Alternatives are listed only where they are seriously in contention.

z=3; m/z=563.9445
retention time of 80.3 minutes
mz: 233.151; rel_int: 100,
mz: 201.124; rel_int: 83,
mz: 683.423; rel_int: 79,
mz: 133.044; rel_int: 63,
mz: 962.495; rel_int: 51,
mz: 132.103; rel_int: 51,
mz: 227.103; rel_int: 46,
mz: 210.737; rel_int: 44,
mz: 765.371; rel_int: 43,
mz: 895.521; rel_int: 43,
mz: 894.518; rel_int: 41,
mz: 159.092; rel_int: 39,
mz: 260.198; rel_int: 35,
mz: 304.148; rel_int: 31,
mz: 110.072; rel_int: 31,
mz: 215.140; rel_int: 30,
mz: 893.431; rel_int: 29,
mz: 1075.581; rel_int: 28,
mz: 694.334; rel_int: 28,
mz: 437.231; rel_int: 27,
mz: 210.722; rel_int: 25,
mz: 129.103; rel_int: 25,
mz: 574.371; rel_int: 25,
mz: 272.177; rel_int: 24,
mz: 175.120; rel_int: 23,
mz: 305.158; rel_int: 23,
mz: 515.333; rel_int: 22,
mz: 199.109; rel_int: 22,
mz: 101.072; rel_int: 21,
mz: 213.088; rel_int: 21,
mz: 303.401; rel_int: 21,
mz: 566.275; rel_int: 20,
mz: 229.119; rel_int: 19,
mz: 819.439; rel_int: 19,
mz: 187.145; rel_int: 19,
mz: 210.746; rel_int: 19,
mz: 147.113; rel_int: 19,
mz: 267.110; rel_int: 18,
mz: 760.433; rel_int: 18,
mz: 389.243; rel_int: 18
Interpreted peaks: 201.124 a2+, 133.044 imm C(cam), 962.495 y9+, 1075.581 y10+, 574.371 y5+, 175.120 y1+, 229.119 b2+, 760.433 y7+
Peptide: DIC[+57.0215]PEISDADTGKIR (prob. 90%)
Modifications: carbamidomethylation on C3 | Formula: C69H116N20O27S | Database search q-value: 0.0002 | Protein match: Medium-chain acyl-CoA ligase ACSF2, mitochondrial (Acsf2, Q9VMR6) | Residues: 167-181 | Organism: Drosophila melanogaster | Measured neutral mass: 1688.812 Da

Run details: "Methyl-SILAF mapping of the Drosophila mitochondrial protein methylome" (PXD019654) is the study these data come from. The sample material stems from Drosophila melanogaster. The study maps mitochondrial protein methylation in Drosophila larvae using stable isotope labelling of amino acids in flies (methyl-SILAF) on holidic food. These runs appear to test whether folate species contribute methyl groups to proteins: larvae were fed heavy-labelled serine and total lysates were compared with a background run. Digest: trypsin. Fragmentation: HCD.